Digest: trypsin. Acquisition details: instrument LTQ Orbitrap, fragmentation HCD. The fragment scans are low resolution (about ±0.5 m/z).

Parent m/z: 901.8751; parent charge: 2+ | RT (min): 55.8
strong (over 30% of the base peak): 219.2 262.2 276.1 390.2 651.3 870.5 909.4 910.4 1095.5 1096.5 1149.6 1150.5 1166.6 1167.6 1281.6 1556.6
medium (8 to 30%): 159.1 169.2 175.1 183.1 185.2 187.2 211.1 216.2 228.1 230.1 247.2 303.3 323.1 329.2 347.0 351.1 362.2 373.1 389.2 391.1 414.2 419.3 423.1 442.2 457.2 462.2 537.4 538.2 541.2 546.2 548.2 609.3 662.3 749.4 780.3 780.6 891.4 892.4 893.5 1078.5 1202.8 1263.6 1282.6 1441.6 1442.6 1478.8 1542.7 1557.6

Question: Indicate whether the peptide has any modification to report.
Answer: Yes, the following: carbamidomethylation on C4.

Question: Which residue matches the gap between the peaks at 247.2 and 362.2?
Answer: Observed difference: 115.0. Matching residue: aspartate (D). Residue mass: 115.0.

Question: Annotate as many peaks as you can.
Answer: {"imm(W)": 159.1, "y1": 175.1, "a2": 219.2, "b2-NH3": 230.1, "b2": 247.2, "y2": 303.3, "b3": 362.2, "y3-NH3": 373.1, "y3": 390.2, "y4": 537.4, "y8²⁺": 548.2, "a5": 609.3, "y5": 651.3, "y6": 780.3, "y7-NH3": 892.4, "y7": 909.4, "y7 M+1": 910.4, "y8-NH3": 1078.5, "y8": 1095.5, "y8 M+1": 1096.5, "y9": 1166.6, "y9 M+1": 1167.6, "y10-H2O": 1263.6, "y10": 1281.6, "y10 M+1": 1282.6, "y11": 1441.6, "y11 M+1": 1442.6, "y12": 1556.6, "y12 M+1": 1557.6}

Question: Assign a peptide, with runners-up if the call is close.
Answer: VFDC[+57.0215]DAWEENFSQR (confidence 99%)